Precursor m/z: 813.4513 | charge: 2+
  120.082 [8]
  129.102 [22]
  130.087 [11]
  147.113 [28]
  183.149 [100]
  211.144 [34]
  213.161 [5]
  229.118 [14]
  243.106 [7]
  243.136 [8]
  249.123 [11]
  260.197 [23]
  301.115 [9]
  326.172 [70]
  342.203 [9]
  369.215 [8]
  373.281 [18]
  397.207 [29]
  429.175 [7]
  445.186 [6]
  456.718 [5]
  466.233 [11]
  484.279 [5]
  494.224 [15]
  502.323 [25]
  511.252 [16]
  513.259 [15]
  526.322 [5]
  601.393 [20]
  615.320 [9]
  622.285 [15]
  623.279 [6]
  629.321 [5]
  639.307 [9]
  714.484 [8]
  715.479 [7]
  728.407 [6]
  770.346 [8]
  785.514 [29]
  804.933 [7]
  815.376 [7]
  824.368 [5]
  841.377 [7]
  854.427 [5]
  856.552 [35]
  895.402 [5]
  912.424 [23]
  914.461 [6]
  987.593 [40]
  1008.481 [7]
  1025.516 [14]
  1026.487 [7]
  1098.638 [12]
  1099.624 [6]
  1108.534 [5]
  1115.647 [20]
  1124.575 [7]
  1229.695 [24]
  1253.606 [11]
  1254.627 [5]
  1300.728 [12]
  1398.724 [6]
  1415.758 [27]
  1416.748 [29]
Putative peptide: PLDANQMAALVELLK
How sure: almost certain, 99%
PTMs: none; Theoretical neutral mass: 1624.8858 Da; Share of listed intensity explained: 82%; Backbone bonds with an ion: 13 of 14; From protein: Aconitate hydratase B (acnB, P36683); Residues: 21-35; Measured neutral mass: 1624.888 Da; Residues the ladder does not order: P1-L2
Peak annotations:
  120.082 [8] = ?
  129.102 [22] = y1-H2O+
  130.087 [11] = y1-NH3+
  147.113 [28] = y1+
  183.149 [100] = a2+
  211.144 [34] = b2+
  213.161 [5] = int. LV
  229.118 [14] = int. LD
  243.106 [7] = int. NQ
  243.136 [8] = int. EL
  249.123 [11] = ?
  260.197 [23] = y2+
  301.115 [9] = int. DAN
  326.172 [70] = b3+
  342.203 [9] = int. LVE
  369.215 [8] = a4+
  373.281 [18] = y3+
  397.207 [29] = b4+
  429.175 [7] = int. DANQ
  445.186 [6] = int. ANQM
  456.718 [5] = ?
  466.233 [11] = ?
  484.279 [5] = ?
  494.224 [15] = b5-NH3+
  502.323 [25] = y4+
  511.252 [16] = b5+
  513.259 [15] = ?
  526.322 [5] = ?
  601.393 [20] = y5+
  615.320 [9] = ?
  622.285 [15] = b6-NH3+
  623.279 [6] = ?
  629.321 [5] = ?
  639.307 [9] = b6+
  714.484 [8] = y6+
  715.479 [7] = ?
  728.407 [6] = ?
  770.346 [8] = b7+
  785.514 [29] = y7+
  804.933 [7] = parent-NH3++
  815.376 [7] = ?
  824.368 [5] = b8-NH3+
  841.377 [7] = b8+
  854.427 [5] = ?
  856.552 [35] = y8+
  895.402 [5] = b9-NH3+
  912.424 [23] = b9+
  914.461 [6] = ?
  987.593 [40] = y9+
  1008.481 [7] = b10-NH3+
  1025.516 [14] = b10+
  1026.487 [7] = ?
  1098.638 [12] = ?
  1099.624 [6] = ?
  1108.534 [5] = ?
  1115.647 [20] = y10+
  1124.575 [7] = b11+
  1229.695 [24] = y11+
  1253.606 [11] = b12+
  1254.627 [5] = ?
  1300.728 [12] = y12+
  1398.724 [6] = y13-NH3+
  1415.758 [27] = y13+
  1416.748 [29] = ?

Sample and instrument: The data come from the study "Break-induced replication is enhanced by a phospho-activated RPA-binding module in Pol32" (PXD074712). The study covers Escherichia coli and Saccharomyces cerevisiae. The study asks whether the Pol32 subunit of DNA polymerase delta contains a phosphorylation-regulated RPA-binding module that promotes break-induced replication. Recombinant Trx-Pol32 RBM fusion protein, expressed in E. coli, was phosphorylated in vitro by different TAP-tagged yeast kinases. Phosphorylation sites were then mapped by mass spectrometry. The sample: material: recombinant Trx-Pol32 RBM (aa 248-264) fusion protein expressed in E. coli; treatment: in vitro kinase reaction with TAP-tagged Cka2. Protease for the digest: trypsin. The peptide ions were fragmented by HCD; the mass spectrometer was Orbitrap Exploris 480.